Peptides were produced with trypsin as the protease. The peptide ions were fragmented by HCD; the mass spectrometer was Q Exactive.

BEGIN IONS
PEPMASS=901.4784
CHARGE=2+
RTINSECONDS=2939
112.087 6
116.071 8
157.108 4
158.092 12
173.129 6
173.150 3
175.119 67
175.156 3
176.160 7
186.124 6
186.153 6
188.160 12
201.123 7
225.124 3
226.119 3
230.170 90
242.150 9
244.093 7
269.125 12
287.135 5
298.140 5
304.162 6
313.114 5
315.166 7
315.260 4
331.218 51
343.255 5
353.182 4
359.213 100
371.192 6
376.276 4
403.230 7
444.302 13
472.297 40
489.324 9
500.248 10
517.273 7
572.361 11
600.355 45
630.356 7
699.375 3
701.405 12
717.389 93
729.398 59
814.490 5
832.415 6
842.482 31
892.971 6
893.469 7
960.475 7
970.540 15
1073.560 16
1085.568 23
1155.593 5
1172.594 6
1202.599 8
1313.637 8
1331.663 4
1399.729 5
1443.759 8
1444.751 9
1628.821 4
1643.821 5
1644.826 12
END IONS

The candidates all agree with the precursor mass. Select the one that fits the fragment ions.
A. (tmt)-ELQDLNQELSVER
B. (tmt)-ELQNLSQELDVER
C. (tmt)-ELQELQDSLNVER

Select C ((tmt)-ELQELQDSLNVER).

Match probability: 0.99
Assignments: imm R-17 at 112.09, y1-18 at 157.11, y1-17 at 158.09, int SL-28 at 173.13, y1 at 175.12, int SL at 201.12, cleaved tag at 230.17, int LQ at 242.15, int QD at 244.09, y2-17 at 287.14, y2 at 304.16, int SLN at 315.17, a1 at 331.22, int LQE-18 at 353.18, b1 at 359.21, int LQE at 371.19, y3 at 403.23, a2 at 444.30, b2 at 472.30, y4-17 at 500.25, y4 at 517.27, a3 at 572.36, b3 at 600.36, y5 at 630.36, y6-18 at 699.38, a4 at 701.41, y6 at 717.39, b4 at 729.40, a5 at 814.49, y7 at 832.42, b5 at 842.48, p-17^2+ at 892.97, p-17^2+ iso1 at 893.47, y8 at 960.48, b6 at 970.54, y9 at 1073.56, b7 at 1085.57, b8 at 1172.59, y10 at 1202.60, y11-17 at 1313.64, b10 at 1399.73